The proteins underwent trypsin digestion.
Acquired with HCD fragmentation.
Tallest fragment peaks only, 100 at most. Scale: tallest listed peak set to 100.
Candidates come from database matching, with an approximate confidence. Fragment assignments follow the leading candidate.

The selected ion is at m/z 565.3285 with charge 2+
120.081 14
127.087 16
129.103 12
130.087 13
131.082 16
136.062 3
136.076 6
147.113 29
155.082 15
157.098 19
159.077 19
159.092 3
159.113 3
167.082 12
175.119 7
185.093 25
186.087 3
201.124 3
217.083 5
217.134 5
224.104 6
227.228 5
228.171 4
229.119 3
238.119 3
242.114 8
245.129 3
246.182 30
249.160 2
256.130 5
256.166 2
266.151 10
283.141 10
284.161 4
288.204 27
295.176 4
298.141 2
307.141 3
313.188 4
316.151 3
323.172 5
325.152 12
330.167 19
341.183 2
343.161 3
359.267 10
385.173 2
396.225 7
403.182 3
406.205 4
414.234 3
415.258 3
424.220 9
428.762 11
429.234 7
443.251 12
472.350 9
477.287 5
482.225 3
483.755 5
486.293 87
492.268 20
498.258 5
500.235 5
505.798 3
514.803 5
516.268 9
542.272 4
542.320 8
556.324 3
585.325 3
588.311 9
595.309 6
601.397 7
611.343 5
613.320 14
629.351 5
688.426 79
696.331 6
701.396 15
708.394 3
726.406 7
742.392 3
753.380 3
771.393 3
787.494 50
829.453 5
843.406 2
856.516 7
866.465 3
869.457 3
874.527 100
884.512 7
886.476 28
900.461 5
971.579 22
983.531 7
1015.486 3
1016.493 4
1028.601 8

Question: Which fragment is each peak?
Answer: 147.113 (y1 +K), 246.182 (y2 +V), 359.267 (y3 +I), 472.350 (y4 +L), 601.397 (y5 +E), 688.426 (y6 +S), 787.494 (y7 +V), 874.527 (y8 +S), 971.579 (y9 +P), 486.293 (y9^2), 1028.601 (y10 +G), 514.803 (y10^2), 159.077 (b2 +TG), 256.130 (b3 +P), 343.161 (b4 +S), 771.393 (b8), 129.103 (y1-H2O), 130.087 (y1-NH3), 228.171 (y2-H2O), 856.516 (y8-H2O), 428.762 (y8-H2O^2), 477.287 (y9-H2O^2), 505.798 (y10-H2O^2), 238.119 (b3-H2O), 325.152 (b4-H2O), 424.220 (b5-H2O), 753.380 (b8-H2O), 866.465 (b9-H2O), 131.082 (a2), 556.324 (prec-H2O^2), 127.087 (internal GP-CO), 155.082 (internal GP), 157.098 (internal PS-CO), 167.082 (internal PS-H2O), 185.093 (internal PS), 217.083 (internal SE), 224.104 (internal GPS-H2O), 242.114 (internal GPS), 266.151 (internal PSV-H2O), 284.161 (internal PSV), 298.141 (internal VSE-H2O), 316.151 (internal VSE), 330.167 (internal SEL), 341.183 (internal GPSV), 403.182 (internal SVSE), 429.234 (internal VSEL), 443.251 (internal SELI), 500.235 (internal PSVSE), 613.320 (internal PSVSEL)

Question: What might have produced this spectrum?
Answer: TGPSVSELIVK (prob. 0.99)
Probable second peptide in the scan: FPGQLNADLR (2+), giving 175.119 (y1), 245.129 (b2), 288.204 (y2), 588.311 (y5), 701.396 (y6), 829.453 (y7), 843.406 (b8), 886.476 (y8), 983.531 (y9)